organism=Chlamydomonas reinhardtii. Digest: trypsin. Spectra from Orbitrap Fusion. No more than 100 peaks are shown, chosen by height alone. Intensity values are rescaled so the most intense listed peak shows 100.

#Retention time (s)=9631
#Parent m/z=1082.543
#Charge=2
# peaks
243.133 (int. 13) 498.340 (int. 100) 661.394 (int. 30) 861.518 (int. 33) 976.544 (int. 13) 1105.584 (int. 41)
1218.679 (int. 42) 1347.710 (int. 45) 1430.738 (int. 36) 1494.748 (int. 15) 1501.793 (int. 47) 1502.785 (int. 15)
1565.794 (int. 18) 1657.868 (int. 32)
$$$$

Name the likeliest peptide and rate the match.
EALEGVAM[Oxidation]ELEDSLYPLLR
Match probability: 0.99

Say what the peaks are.
498.340,y4
661.394,y5
861.518,y7
976.544,y8
1105.584,y9
1218.679,y10
1347.710,y11
1494.748,y12
1565.794,y13
1501.793,y13-CH4SO
1657.868,y15-CH4SO
243.133,internal-LE
1502.785,y13-CH4SO iso1

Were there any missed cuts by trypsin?
No missed sites.

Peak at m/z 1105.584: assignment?
Ion y9 is the peak at m/z 1105.584: the last 9 residues (EDSLYPLLR), charge 1+.

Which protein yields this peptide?
malate dehydrogenase (NADP(+)) (NADP-mdh, Q9FNS5), residues 114 to 132.